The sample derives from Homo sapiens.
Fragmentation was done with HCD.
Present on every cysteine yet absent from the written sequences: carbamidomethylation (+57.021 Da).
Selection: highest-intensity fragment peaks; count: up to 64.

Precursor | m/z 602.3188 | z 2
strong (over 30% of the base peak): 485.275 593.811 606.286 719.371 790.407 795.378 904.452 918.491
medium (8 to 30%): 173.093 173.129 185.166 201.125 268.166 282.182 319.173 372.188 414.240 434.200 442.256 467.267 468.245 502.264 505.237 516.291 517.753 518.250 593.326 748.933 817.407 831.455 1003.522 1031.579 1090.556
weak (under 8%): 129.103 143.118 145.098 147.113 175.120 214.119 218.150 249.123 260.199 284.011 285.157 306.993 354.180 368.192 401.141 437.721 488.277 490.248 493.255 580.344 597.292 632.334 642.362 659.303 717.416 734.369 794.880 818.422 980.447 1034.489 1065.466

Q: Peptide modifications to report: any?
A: No.

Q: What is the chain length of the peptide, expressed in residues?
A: Number of residues: 12.

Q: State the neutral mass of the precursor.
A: In daltons, 1202.623, from (m/z − 1.00728) × 2.

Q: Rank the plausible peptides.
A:
#1 LSVNAITADGSR (confident, 99%)

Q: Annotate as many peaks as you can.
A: 175.12 [y1] | 319.17 [y3] | 434.20 [y4] | 505.24 [y5] | 606.29 [y6] | 719.37 [y7] | 790.41 [y8] | 904.45 [y9] | 1003.52 [y10] | 502.26 [y10 2+] | 1090.56 [y11] | 201.13 [b2] | 414.24 [b4] | 485.28 [b5] | 493.26 [y10-H2O 2+] | 282.18 [b3-H2O] | 467.27 [b5-H2O] | 468.25 [b5-NH3] | 580.34 [b6-H2O] | 173.13 [a2] | 593.81 [precursor-NH3 2+] | 145.10 [int(TA-CO)] | 173.09 [int(TA)] | 214.12 [int(VN)] | 285.16 [int(VNA)] | 372.19 [int(SVNA)]

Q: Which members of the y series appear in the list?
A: y1, y3, y4, y5, y6, y7, y8, y9, y10 and y11.